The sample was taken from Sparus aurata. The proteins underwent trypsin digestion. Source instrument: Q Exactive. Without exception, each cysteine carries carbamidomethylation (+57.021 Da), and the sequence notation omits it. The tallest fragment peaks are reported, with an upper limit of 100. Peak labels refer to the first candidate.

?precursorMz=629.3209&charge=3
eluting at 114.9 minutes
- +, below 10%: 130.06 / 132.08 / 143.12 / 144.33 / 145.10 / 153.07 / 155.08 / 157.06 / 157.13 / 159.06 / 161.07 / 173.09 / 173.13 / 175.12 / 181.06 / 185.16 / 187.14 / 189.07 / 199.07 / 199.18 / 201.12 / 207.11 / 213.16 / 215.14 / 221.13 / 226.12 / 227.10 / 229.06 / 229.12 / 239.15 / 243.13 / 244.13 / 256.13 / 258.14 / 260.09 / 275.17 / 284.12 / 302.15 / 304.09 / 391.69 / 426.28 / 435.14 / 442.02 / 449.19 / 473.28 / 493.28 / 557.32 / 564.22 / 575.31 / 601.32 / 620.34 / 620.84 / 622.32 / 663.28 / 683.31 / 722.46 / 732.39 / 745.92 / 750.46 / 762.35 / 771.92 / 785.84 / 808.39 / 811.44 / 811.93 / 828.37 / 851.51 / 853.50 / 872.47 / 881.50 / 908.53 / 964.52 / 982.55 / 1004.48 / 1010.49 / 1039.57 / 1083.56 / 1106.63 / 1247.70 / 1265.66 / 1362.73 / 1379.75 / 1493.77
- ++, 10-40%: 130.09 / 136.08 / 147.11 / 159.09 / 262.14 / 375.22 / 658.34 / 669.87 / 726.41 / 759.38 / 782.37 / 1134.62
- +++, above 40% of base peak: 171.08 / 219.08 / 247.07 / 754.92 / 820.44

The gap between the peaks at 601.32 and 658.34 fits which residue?
Observed difference: 57.02. Matching residue: glycine (G). Residue mass: 57.02.

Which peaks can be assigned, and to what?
{"y1": 147.11, "y2": 262.14, "y3": 375.22, "y5": 601.32, "y6": 658.34, "y7": 759.38, "y8": 872.47, "y10": 1083.56, "y11^2": 620.34, "y12^2": 669.87, "y13^2": 726.41, "y14^2": 754.92, "y15^2": 820.44, "b2": 247.07, "b4": 435.14, "y1-NH3": 130.09, "y2-H2O": 244.13, "y14-H2O^2": 745.92, "y15-H2O^2": 811.44, "y15-NH3^2": 811.93, "b2-H2O": 229.06, "a2": 219.08, "internal-GP": 155.08, "internal-MG-CO": 161.07, "internal-LV-CO": 185.16, "internal-IT-CO": 187.14, "internal-MG": 189.07, "internal-LD-CO": 201.12, "internal-LV": 213.16, "internal-IT": 215.14, "internal-PE": 227.10, "internal-LD": 229.12, "internal-EL": 243.13, "internal-TGP": 256.13, "internal-GPE": 284.12, "internal-MGL": 302.15, "internal-GLVR": 426.28, "y11^2 isotope": 620.84}

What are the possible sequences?
1. DMMGLVRPNITGPELDK, high
Likely co-fragmented peptide: SDGIKPDDFTWEAFQK [z=3] - b3 260.09, y2 275.17, y4 493.28, y5 622.32, y6 808.39, b8 828.37